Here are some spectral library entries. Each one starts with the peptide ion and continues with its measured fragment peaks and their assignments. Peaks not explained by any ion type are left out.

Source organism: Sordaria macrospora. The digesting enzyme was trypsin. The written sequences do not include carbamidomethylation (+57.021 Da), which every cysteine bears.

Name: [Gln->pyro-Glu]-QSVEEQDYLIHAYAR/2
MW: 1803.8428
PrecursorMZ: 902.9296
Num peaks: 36
136.076 7 imm Y
175.120 14 y1
229.117 12 internal-VE
241.081 6 internal-EE-H2O
244.092 4 internal-QD
246.156 12 y2
251.103 5 internal-DY-CO
259.093 18 internal-EE
270.146 5 a3
279.098 7 internal-DY
280.129 13 b3-H2O
298.140 17 b3
355.123 6 internal-EQD-H2O
358.162 5 internal-VEE
373.135 7 internal-EQD
407.156 3 internal-QDY
409.220 23 y3
427.183 23 b4
480.256 41 y4
502.178 5 internal-EEQD
538.219 6 b5-H2O
556.225 22 b5
617.317 100 y5
684.284 5 b6
730.400 48 y6
781.295 8 b7-H2O
799.309 27 b7
843.483 32 y7
894.420 5 precursor-NH3^2
1006.547 27 y8
1075.449 7 b9
1121.574 36 y9
1232.607 8 y10-NH3
1249.634 18 y10
1250.637 25 y10 isotope
1361.659 5 y11-NH3
Posterior probability: 0.99